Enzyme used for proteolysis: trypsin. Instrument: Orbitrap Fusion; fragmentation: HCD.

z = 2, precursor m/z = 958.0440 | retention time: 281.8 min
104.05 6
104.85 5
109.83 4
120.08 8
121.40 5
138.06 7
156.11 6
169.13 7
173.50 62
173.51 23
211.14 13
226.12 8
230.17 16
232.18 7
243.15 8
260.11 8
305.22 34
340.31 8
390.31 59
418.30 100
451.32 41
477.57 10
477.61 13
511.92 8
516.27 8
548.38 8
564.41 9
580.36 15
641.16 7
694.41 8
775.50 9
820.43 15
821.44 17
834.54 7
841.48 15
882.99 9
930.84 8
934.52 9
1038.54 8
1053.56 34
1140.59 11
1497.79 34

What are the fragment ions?
y(1) (451.32); y(2) (580.36); y(3) (694.41); y(4) (841.48); y(6) (1053.56); y(7) (1140.59); y(10) (1497.79); b(1) (418.30); b(4) (775.50); a(1) (390.31); internal-PL (211.14); imm(F) (120.08); cleaved tag (305.22)

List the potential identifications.
[TMTpro]-IPLFSPDFNEK[TMTpro] (almost certain)

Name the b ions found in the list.
b1 and b4.

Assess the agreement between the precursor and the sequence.
The calculated m/z comes out at 958.0447, for an error of -0.7 ppm.

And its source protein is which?
Zinc phosphodiesterase ELAC protein 2 (Elac2, Q80Y81), residues 728 to 738.

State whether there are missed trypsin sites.
Missed sites: 0.